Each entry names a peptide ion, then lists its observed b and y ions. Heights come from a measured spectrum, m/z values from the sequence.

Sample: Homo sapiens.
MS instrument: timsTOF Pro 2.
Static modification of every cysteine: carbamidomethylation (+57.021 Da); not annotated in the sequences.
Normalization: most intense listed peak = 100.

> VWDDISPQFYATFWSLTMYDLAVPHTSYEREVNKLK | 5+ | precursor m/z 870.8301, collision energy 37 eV
286.155:69 "b2"
502.335:66 "y4"
516.209:86 "b4"
629.293:68 "b5"
633.346:97 "y10^2"
716.325:75 "b6"
800.926:83 "y13^2"
850.460:49 "y14^2"
885.979:75 "y15^2"
941.436:51 "b8"
942.521:81 "y16^2"
1000.034:63 "y17^2"
1081.566:91 "y18^2"
1088.505:22 "b9"
1147.086:65 "y19^2"
1197.610:77 "y20^2"
1254.152:100 "y21^2"
1297.668:45 "y22^2"
1322.605:37 "b11"
1390.707:50 "y23^2"
1570.721:69 "b13"
1600.844:14 "y13"

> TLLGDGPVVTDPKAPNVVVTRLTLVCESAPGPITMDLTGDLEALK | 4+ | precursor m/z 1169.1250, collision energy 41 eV
260.197:20 "y2"
328.223:10 "b3"
331.234:42 "y3"
460.277:31 "y4"
500.271:16 "b5"
557.293:28 "b6"
573.361:17 "y5"
603.308:30 "y11^2"
653.832:35 "y12^2"
654.346:35 "b7"
688.388:16 "y6"
745.409:55 "y7"
753.414:29 "b8"
758.900:15 "y14^2"
835.937:100 "y16^2"
837.957:20 "b17^2"
846.457:25 "y8"
852.483:20 "b9"
871.456:29 "y17^2"
914.972:39 "y18^2"
953.530:32 "b10"
959.541:32 "y9"
1068.557:25 "b11"
1074.568:25 "y10"
1109.042:29 "y21^2"
1165.610:30 "b12"
1205.608:22 "y11"
1278.742:25 "b25^2"
1306.656:41 "y12"
1364.742:16 "b14"
1419.740:11 "y13"
1450.759:29 "y27^2"
1466.794:12 "b28^2"
1502.313:29 "b29^2"
1516.793:21 "y14"
1573.814:3 "y15"
1579.350:28 "b31^2"
1670.867:11 "y16"

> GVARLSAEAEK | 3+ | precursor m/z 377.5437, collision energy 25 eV
347.193:56 "y3"
384.235:49 "b4"
428.238:50 "b9^2"
452.248:68 "y8^2"
487.767:100 "y9^2"
492.759:69 "b10^2"
497.319:77 "b5"
634.304:35 "y6"
655.389:93 "b7"
747.388:42 "y7"
784.431:42 "b8"

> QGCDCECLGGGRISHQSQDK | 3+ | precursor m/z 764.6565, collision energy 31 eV
346.118:60 "b3"
606.808:51 "y11^2"
635.318:100 "y12^2"
691.860:56 "y13^2"
771.876:92 "y14^2"
775.811:78 "b14^2"
916.412:73 "y16^2"
1053.941:63 "y18^2"
1212.608:41 "y11"

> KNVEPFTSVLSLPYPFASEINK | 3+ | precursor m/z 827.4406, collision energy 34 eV
342.214:38 "b3"
453.240:28 "y8^2"
471.256:33 "b4"
501.766:78 "b9^2"
503.282:44 "y4"
558.308:15 "b10^2"
568.309:28 "b5"
583.298:69 "y10^2"
590.314:32 "y5"
601.824:64 "b11^2"
639.840:58 "y11^2"
658.366:43 "b12^2"
661.352:19 "y6"
706.893:42 "b13^2"
739.898:27 "y13^2"
788.424:82 "b14^2"
808.420:26 "y7"
816.425:45 "b7"
832.948:24 "y15^2"
836.951:48 "b15^2"
903.457:36 "b8"
905.473:100 "y8"
910.485:13 "b16^2"
946.004:30 "b17^2"
1002.525:59 "b9"
1068.536:30 "y9"
1115.609:25 "b10"
1165.589:89 "y10"
1167.604:24 "b21^2"
1202.642:19 "b11"
1278.673:38 "y11"
1315.726:29 "b12"
1365.705:31 "y12"
1412.778:16 "b13"
1478.789:34 "y13"
1575.842:12 "b14"
1577.857:4 "y14"

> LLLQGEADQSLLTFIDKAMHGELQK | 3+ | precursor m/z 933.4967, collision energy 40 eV
227.175:100 "b2"
340.259:84 "b3"
457.232:30 "y8^2"
468.318:84 "b4"
521.279:29 "y9^2"
525.340:12 "b5"
654.382:53 "b6"
708.869:50 "y12^2"
711.378:43 "y6"
725.419:33 "b7"
842.419:22 "y7"
968.505:5 "b9"
979.036:44 "b18^2"
980.022:71 "y17^2"
1037.536:72 "y18^2"
1041.551:35 "y9"
1044.556:16 "b19^2"
1055.537:26 "b10"
1073.054:51 "y19^2"
1113.085:98 "b20^2"
1137.575:40 "y20^2"
1141.596:50 "b21^2"
1166.086:77 "y21^2"
1230.115:32 "y22^2"
1262.659:33 "b23^2"
1269.662:46 "y11"
1286.657:60 "y23^2"

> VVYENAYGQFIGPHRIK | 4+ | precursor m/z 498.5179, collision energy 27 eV
354.219:66 "y6^2"
362.207:34 "b3"
410.761:68 "y7^2"
416.298:25 "y3"
484.295:62 "y8^2"
491.250:28 "b4"
548.325:40 "y9^2"
553.357:29 "y4"
576.835:100 "y10^2"
605.293:47 "b5"
650.410:51 "y5"
658.367:47 "y11^2"
676.330:27 "b6"
707.431:41 "y6"
750.907:57 "y13^2"
815.428:45 "y14^2"
820.515:40 "y7"
967.584:51 "y8"
1152.664:32 "y10"

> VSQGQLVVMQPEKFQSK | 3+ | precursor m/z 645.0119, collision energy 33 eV
315.166:25 "b3"
362.203:35 "y3"
372.188:44 "b4"
432.235:61 "y7^2"
500.246:51 "b5"
509.272:26 "y4"
561.784:47 "y9^2"
611.318:40 "y10^2"
613.330:38 "b6"
637.367:58 "y5"
660.853:60 "y11^2"
712.399:43 "b7"
717.395:33 "y12^2"
766.409:67 "y6"
781.424:95 "y13^2"
809.935:100 "y14^2"
811.467:52 "b8"
850.445:36 "b15^2"
863.462:90 "y7"
873.964:77 "y15^2"
917.480:84 "y16^2"
942.508:23 "b9"
991.521:30 "y8"
1122.561:15 "y9"
1221.630:31 "y10"
1320.698:34 "y11"